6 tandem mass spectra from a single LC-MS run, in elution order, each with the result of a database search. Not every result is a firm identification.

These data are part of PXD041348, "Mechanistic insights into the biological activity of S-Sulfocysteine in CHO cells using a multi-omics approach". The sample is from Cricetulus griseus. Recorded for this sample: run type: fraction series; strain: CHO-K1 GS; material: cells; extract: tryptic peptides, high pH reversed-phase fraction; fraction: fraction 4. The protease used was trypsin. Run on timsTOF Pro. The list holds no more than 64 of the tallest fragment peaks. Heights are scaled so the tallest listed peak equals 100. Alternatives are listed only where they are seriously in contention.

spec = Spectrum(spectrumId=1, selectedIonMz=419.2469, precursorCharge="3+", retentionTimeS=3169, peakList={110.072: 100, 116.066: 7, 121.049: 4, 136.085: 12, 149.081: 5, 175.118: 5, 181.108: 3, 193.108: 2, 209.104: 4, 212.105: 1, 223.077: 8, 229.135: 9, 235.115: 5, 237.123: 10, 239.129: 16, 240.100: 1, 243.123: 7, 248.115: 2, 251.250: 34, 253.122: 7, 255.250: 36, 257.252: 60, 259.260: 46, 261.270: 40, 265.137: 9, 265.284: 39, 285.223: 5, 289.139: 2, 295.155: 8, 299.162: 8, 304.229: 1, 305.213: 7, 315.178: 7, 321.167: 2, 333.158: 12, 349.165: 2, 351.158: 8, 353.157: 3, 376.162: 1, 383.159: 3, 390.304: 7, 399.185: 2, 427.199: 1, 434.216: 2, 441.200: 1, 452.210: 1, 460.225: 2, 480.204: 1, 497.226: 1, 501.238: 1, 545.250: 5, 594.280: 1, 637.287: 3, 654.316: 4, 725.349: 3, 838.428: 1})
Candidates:
  (+304.21)-IIAHT(-18.01)QMR (0.35)
Observed mass: 1254.719 Da
Labelled peaks: Imm-H at 110.072; y1 at 175.118; tag ion at 305.213; a1 at 390.304; y3 at 434.216; internal HT(-18.01)QM at 480.204; y5-NH3 at 637.287; y5 at 654.316; y6 at 725.349; y7 at 838.428

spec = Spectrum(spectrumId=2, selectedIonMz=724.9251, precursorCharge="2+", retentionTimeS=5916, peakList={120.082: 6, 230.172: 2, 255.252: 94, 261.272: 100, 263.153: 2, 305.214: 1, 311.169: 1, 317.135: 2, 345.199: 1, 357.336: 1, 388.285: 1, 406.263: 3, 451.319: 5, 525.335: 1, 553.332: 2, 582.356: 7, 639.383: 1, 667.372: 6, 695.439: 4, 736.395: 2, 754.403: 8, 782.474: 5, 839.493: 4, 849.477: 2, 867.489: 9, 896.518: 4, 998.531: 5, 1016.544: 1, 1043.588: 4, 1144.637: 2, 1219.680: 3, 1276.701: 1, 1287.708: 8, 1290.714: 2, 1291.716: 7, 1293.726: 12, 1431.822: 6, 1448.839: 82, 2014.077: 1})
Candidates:
  (+304.21)-TFNSIMK(+304.21) (0.99)
Matched intensity: 39%; Observed mass: 1447.836 Da; Order taken from the database: none
Labelled peaks: Imm-F at 120.082; tag ion at 305.214; b1 at 406.263; y1 at 451.319; a2 at 525.335; b2 at 553.332; y2 at 582.356; a3 at 639.383; b3 at 667.372; y3 at 695.439; b4-H2O at 736.395; b4 at 754.403; y4 at 782.474; a5 at 839.493; b5-H2O at 849.477; b5 at 867.489; y5 at 896.518; b6 at 998.531; y6 at 1043.588; p at 1448.839

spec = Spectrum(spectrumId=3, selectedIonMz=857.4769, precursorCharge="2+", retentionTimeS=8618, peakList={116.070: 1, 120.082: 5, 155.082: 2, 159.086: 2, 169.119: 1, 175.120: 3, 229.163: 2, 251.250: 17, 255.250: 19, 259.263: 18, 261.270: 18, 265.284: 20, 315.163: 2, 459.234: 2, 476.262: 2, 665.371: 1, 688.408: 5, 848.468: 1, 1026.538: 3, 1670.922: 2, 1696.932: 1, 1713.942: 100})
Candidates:
  (+304.21)-GTTTFVDLVPGFR (0.90)
Matched intensity: 53%; Source protein: Centromere/kinetochore protein zw10 homolog (Zw10, G3ILM5); Observed mass: 1712.939 Da; Order taken from the database: G1-T4, F5-D7, L8-V9, P10-F12
Labelled peaks: Imm-F at 120.082; y1 at 175.120; y4-NH3 at 459.234; y4 at 476.262; b4 at 665.371; y6 at 688.408; p-H2O 2+ at 848.468; b7 at 1026.538; p at 1713.942

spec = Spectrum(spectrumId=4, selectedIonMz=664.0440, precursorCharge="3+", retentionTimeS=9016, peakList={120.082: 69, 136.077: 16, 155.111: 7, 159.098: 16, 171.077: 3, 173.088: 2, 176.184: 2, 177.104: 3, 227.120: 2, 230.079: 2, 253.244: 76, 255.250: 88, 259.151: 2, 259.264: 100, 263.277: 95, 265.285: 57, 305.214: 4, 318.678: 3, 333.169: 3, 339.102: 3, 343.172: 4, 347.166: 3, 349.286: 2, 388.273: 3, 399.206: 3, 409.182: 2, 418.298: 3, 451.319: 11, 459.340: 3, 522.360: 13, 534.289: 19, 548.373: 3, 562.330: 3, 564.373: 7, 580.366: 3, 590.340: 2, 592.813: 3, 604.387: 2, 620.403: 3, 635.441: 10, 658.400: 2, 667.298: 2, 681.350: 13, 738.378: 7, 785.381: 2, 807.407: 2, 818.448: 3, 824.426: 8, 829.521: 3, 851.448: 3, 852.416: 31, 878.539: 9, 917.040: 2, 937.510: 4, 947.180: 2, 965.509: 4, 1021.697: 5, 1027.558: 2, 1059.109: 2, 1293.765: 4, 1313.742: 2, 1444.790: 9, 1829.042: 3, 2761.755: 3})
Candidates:
  (+304.21)-NDFGNLFGSVIAK(+304.21) (0.99)
Matched intensity: 25%; Source protein: Zinc finger CCCH domain-containing protein 7A isoform X1 (Zc3h7a, A0A9J7GAP7); Observed mass: 1989.110 Da; Order taken from the database: N1-D2, F7-V10
Labelled peaks: Imm-F at 120.082; tag ion at 305.214; y1 at 451.319; y2 at 522.360; b2 at 534.289; y3 at 635.441; b3 at 681.350; b4 at 738.378; a5 at 824.426; b5 at 852.416; a6 at 937.510; b6 at 965.509

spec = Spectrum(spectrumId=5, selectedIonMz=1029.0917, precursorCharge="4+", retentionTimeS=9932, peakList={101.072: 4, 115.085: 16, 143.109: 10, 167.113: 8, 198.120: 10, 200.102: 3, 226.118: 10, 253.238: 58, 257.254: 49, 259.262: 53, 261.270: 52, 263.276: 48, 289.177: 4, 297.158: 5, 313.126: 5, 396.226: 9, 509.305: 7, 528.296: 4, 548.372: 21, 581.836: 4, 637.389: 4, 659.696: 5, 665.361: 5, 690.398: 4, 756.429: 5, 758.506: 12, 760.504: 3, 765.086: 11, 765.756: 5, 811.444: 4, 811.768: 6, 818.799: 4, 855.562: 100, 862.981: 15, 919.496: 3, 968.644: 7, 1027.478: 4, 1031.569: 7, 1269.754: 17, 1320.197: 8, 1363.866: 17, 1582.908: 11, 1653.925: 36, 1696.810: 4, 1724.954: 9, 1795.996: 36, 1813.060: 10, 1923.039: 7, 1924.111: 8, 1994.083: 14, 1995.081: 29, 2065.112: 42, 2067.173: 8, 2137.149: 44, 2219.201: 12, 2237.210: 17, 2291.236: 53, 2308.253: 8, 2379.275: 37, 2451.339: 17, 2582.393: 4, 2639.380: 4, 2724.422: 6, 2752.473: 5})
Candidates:
  (+304.21)-EQTIGDIQVLNGYFVHYFAPK(+304.21)DLPPLPK(+304.21) selected as M+1 (0.35)
  (+304.21)-EQTIGDIQVLN(+0.98)GYFVHYFAPK(+304.21)DLPPLPK(+304.21) (0.05)
The extra dalton could be deamidation or an isotope peak.
Observed mass: 4112.338 Da (M+1 peak)
Labelled peaks, taking the likeliest candidate: Imm-Q at 101.072; y2 at 548.372; y4 at 758.506; y5 at 855.562; y6 at 968.644; y22 2+ at 1582.908

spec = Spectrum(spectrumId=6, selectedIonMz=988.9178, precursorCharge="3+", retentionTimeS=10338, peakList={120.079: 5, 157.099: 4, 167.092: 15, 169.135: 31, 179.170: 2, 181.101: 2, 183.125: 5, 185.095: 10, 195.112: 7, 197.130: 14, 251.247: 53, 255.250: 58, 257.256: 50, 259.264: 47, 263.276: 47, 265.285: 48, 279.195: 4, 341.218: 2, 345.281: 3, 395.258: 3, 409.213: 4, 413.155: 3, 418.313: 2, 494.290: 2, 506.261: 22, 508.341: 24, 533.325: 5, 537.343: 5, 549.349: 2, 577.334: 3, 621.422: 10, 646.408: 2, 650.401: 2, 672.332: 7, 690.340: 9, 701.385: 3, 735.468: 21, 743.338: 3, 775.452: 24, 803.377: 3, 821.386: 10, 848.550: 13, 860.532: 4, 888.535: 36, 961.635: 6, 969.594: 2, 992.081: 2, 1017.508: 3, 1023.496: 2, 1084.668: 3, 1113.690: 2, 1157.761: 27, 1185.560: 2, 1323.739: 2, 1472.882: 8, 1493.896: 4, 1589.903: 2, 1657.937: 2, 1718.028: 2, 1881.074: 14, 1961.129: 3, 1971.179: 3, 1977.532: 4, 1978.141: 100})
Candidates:
  (+304.21)-LDLEIVPPPVDPSMPVILNIGK(+304.21) (0.99)
Matched intensity: 39%; Observed mass: 2963.732 Da; Order taken from the database: L1-D2, P8-D11, S13-M14, P15-V16, G21-K22
Labelled peaks: internal ILN at 341.218; internal PPPVD at 506.261; y2 at 508.341; b2 at 533.325; internal PVILN at 537.343; y3 at 621.422; b3 at 646.408; y4 at 735.468; b4 at 775.452; y5 at 848.550; b5 at 888.535; y6 at 961.635; b6-H2O at 969.594; y8 at 1157.761; y11 at 1472.882; b12 at 1589.903; y15 at 1881.074; y16 at 1978.141